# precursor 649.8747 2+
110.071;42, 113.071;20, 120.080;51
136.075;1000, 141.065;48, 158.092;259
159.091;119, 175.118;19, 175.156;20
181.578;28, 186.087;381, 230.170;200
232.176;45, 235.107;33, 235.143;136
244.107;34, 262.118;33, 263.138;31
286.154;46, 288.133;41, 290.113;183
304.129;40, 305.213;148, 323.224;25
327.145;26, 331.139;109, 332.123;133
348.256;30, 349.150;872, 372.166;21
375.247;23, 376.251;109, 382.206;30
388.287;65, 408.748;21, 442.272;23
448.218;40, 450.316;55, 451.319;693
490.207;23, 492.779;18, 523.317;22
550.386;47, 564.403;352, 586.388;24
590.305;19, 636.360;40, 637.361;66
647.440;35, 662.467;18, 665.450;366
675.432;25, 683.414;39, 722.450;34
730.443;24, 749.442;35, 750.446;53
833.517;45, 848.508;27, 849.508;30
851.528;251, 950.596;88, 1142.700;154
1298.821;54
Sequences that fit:
1. NAYVWTLK(+304.21): 99%
Mods: a TMTpro tag on K8 | Molecular formula: C56[13C]7H96N12[15N]2O15 | Share of listed intensity explained: 73% | Bond coverage: 6 of 7 | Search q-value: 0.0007 | Neutral mass: 1297.735 Da
Fragment matches: 136.08 [imm(Y)], 158.09 [a2], 159.09 [imm(W)], 186.09 [b2], 235.11 [int. AY], 235.14 [int. YV-28], 263.14 [int. YV], 286.15 [int. VW], 288.13 [int. WT], 305.21 [whole tag], 331.14 [b3-18], 332.12 [b3-17], 349.15 [b3], 448.22 [b4], 451.32 [y1], 564.40 [y2], 647.44 [y3-18], 665.45 [y3], 833.52 [y4-18], 851.53 [y4], 950.60 [y5]

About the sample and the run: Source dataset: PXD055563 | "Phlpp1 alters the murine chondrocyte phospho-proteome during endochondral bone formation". Species of origin: Mus musculus. Sample details: material: chondrocytes; extract: total protein (unenriched); fraction: 10. Digest: trypsin. Spectrometer: Orbitrap Fusion Lumos.